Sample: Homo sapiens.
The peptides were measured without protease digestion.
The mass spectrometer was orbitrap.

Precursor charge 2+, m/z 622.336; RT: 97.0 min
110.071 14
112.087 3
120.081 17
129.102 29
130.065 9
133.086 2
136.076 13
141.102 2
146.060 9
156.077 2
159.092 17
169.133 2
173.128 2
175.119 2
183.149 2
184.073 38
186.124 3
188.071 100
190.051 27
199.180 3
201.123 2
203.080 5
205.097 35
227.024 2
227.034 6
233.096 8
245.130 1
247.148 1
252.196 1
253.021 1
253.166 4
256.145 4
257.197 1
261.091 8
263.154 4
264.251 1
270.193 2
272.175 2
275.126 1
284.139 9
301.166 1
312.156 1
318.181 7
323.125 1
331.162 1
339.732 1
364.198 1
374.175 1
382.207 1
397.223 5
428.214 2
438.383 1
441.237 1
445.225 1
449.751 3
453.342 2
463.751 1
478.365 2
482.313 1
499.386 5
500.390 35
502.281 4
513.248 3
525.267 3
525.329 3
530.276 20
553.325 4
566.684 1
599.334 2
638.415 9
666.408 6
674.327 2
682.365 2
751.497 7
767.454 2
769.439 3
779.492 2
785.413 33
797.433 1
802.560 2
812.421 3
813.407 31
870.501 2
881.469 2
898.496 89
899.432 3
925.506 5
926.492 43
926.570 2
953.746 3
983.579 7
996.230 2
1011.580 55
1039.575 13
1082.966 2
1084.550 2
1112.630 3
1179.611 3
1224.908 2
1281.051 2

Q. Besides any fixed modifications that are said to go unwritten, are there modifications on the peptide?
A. No.

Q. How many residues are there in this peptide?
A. It has 9 residues.

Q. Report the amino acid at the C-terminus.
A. W (tryptophan).

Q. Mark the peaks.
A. immonium R-NH3 (112.087), immonium W (159.092), y1 (205.097), a2 (233.096), b2 (261.091), y2 (318.181), b3 (374.175), PWL internal (397.223), b7^2 (463.751), a4 (502.281), b4-NH3 (513.248), b4 (530.276), LRPW internal (553.325), y4-H2O (599.334), a6 (785.413), b6 (813.407), y6 (870.501), a7 (898.496), b7 (926.492), y7 (983.579), a8 (1011.580), b8 (1039.575), y8 (1112.630)

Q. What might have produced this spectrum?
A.
1. MELRPWLLW: 99%

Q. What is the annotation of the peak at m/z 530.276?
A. For m/z 530.276, the assignment is b4: the first 4 residues (MELR), charge 1+.

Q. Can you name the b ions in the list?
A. b2, b3, b4, b6, b7 and b8.

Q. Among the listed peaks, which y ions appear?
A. y1, y2, y6, y7 and y8.